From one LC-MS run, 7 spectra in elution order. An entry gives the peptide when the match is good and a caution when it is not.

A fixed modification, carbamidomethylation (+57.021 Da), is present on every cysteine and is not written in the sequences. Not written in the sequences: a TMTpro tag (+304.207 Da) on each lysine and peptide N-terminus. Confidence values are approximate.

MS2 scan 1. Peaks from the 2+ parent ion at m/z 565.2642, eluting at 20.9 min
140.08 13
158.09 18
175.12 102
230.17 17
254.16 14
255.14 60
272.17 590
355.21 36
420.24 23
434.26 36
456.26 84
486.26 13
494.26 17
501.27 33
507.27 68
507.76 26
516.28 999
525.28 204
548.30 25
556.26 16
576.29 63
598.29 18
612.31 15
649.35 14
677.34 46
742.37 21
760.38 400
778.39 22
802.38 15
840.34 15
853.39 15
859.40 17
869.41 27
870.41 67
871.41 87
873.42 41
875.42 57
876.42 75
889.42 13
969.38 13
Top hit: DSS[+79.9663]PSPR (80%); alternatively DSSPS[+79.9663]PR (15%)
Annotation for the leading candidate: {"158.09": "y1-NH3", "175.12": "y1", "254.16": "y2-H2O", "255.14": "y2-NH3", "272.17": "y2", "420.24": "b1", "456.26": "y4", "507.27": "b2", "516.28": "p-H3PO4²⁺", "525.28": "y5-H3PO4", "556.26": "p-H2O²⁺", "576.29": "b3-H3PO4", "612.31": "y6-H3PO4", "760.38": "b5-H3PO4", "840.34": "b5-H2O"}

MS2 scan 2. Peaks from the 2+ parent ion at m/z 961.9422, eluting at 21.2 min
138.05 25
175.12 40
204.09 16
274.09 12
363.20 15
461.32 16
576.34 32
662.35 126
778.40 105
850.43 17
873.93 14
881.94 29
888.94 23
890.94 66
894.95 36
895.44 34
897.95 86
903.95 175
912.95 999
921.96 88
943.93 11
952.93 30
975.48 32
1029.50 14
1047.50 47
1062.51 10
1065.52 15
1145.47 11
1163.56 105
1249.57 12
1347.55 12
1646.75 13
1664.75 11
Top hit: RDSDAGS[+79.9663]STPTTSTR (90%); alternatively RDSDAGSST[+79.9663]PTTSTR (5%)
Monoisotopic mass: 1921.8703 Da
Cleavages seen: 7 of 14
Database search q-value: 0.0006
Order taken from the database: S3-D4, A5-S7, S8-T9, P10-T12, S13-T14
Annotation for the leading candidate: {"175.12": "y1", "363.20": "y3", "461.32": "b1", "576.34": "b2", "662.35": "y6", "778.40": "b4", "850.43": "y8", "912.95": "p-H3PO4²⁺", "952.93": "p-H2O²⁺", "975.48": "b7-H3PO4", "1047.50": "y11-H3PO4", "1062.51": "b8-H3PO4", "1145.47": "y11", "1163.56": "b9-H3PO4", "1249.57": "y13-H3PO4", "1347.55": "y13"}

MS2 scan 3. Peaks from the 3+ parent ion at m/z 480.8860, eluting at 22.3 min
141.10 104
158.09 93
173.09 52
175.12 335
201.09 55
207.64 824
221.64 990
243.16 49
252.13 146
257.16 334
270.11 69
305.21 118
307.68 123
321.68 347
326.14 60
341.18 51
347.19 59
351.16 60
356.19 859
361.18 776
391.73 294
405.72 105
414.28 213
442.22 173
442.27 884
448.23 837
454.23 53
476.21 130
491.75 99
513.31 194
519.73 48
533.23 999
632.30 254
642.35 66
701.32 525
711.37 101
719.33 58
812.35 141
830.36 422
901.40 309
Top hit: HAES[+79.9663]VGDGER (99%)
Monoisotopic mass: 1439.6367 Da
Cleavages seen: 8 of 9
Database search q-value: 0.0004
Order taken from the database: G8-E9
Annotation: {"158.09": "y1-NH3", "173.09": "AE-CO internal", "175.12": "y1", "201.09": "AE internal", "221.64": "b1²⁺", "257.16": "b2²⁺", "305.21": "tag ion", "321.68": "b3²⁺", "351.16": "y7-H3PO4²⁺", "356.19": "b4-H3PO4²⁺", "361.18": "y3", "405.72": "b5-H3PO4²⁺", "414.28": "a1", "442.27": "b1", "448.23": "p-H3PO4³⁺", "476.21": "y4", "491.75": "b7-H3PO4²⁺", "513.31": "b2", "533.23": "y5", "632.30": "y6", "642.35": "b3", "701.32": "y7-H3PO4", "711.37": "b4-H3PO4", "830.36": "y8-H3PO4", "901.40": "y9-H3PO4"}

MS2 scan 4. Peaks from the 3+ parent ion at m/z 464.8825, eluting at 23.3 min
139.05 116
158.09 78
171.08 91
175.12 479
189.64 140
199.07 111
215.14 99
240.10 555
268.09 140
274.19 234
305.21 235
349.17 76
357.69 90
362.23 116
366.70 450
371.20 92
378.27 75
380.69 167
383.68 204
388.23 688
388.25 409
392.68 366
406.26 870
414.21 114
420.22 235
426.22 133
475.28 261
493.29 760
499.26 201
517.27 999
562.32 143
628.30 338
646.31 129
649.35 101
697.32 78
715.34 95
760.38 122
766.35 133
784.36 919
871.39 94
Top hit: TSSS[+79.9663]EENVR (60%); alternatively TSS[+79.9663]SEENVR (40%)
Annotation for the leading candidate: {"158.09": "y1-NH3", "175.12": "y1", "274.19": "y2", "305.21": "tag ion", "371.20": "y3-NH3", "378.27": "a1", "388.23": "y3", "406.26": "b1", "475.28": "b2-H2O", "493.29": "b2", "499.26": "y4-H2O", "517.27": "y4", "562.32": "b3-H2O", "628.30": "y5-H2O", "646.31": "y5", "649.35": "b4-H3PO4", "715.34": "y6-H3PO4"}

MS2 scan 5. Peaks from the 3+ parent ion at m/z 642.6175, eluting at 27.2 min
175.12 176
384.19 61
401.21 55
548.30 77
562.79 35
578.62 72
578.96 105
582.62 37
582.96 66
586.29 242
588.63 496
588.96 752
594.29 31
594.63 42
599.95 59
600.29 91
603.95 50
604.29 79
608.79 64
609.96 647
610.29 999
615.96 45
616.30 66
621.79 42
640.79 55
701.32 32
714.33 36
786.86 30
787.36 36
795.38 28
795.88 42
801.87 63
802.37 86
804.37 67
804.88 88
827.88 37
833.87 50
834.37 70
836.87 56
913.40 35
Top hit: SSS[+79.9663]FREM[+15.9949]DGQPER (40%); alternatively S[+79.9663]SSFREM[+15.9949]DGQPER (30%); alternatively SS[+79.9663]SFREM[+15.9949]DGQPER (20%)
Annotation for the leading candidate: {"175.12": "y1", "384.19": "y3-NH3", "401.21": "y3", "548.30": "b3-H3PO4", "586.29": "y5", "608.79": "y10-CH4SO²⁺", "609.96": "p-H3PO4³⁺", "610.29": "p-H3PO4³⁺ 13C", "621.79": "b8-H3PO4²⁺", "640.79": "y10²⁺", "701.32": "y6", "714.33": "b10-H3PO4²⁺", "913.40": "y8-CH4SO"}

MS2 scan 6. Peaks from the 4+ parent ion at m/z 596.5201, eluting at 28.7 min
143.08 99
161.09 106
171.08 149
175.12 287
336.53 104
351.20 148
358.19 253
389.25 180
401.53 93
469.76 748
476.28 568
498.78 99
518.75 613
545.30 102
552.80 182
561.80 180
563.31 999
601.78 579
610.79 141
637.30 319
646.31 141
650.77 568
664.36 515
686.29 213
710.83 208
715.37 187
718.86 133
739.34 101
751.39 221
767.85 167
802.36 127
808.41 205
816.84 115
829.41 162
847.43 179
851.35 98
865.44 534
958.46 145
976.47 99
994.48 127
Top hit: GNS[+79.9663]RPGT[+79.9663]PSAEGGSTSSTLR (98%)
Monoisotopic mass: 2382.0539 Da
Cleavages seen: 9 of 19
Order taken from the database: G1-N2, S3-A10, T18-L19
Annotation: {"175.12": "y1", "351.20": "b4-H3PO4²⁺", "389.25": "y3", "476.28": "b2", "518.75": "b7-H3PO4²⁺", "545.30": "b3-H3PO4", "563.31": "y5", "610.79": "b9-H3PO4²⁺", "646.31": "b10-H3PO4²⁺", "650.77": "b9-H2O²⁺", "664.36": "y6", "686.29": "b10-H2O²⁺", "710.83": "b11-H3PO4²⁺", "739.34": "b12-H3PO4²⁺", "751.39": "y7", "767.85": "b13-H3PO4²⁺", "808.41": "y8", "816.84": "b13²⁺", "847.43": "y9-H2O", "851.35": "b14-H2O²⁺", "865.44": "y9", "976.47": "y10-H2O", "994.48": "y10"}

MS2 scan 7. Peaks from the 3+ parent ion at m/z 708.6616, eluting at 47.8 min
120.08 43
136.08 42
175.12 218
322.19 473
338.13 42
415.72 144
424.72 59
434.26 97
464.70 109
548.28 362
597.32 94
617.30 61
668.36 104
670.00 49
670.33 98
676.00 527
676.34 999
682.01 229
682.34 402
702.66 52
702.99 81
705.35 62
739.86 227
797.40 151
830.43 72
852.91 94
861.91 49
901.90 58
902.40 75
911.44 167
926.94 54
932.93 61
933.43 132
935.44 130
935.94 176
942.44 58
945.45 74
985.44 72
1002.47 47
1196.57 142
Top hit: EYAENIGDGRS[+79.9663]PEFR (99%)
Monoisotopic mass: 2122.9646 Da
Cleavages seen: 10 of 14
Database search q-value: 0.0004
Order taken from the database: I6-D8, G9-R10, P12-E13
Annotation: {"120.08": "imm(F)", "136.08": "imm(Y)", "175.12": "y1", "322.19": "y2", "415.72": "y7-H3PO4²⁺", "434.26": "b1", "464.70": "y7²⁺", "548.28": "y4", "597.32": "b2", "617.30": "y5-H3PO4", "668.36": "b3", "676.00": "p-H3PO4³⁺", "676.34": "p-H3PO4³⁺ 13C", "702.66": "p-H2O³⁺", "702.99": "p-NH3³⁺", "705.35": "b10²⁺", "739.86": "b11-H3PO4²⁺", "797.40": "b4", "830.43": "y7-H3PO4", "852.91": "b13-H3PO4²⁺", "901.90": "b13²⁺", "902.40": "b13²⁺ 13C", "911.44": "b5", "945.45": "y8-H3PO4", "1002.47": "y9-H3PO4", "1196.57": "b8"}

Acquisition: The sample material stems from Homo sapiens. Sample details: run type: fraction series; extract: Fe-NTA phosphopeptide enrichment; fraction: 17. The peptides result from digestion with trypsin. Note that the data were acquired on Orbitrap Ascend with HCD fragmentation.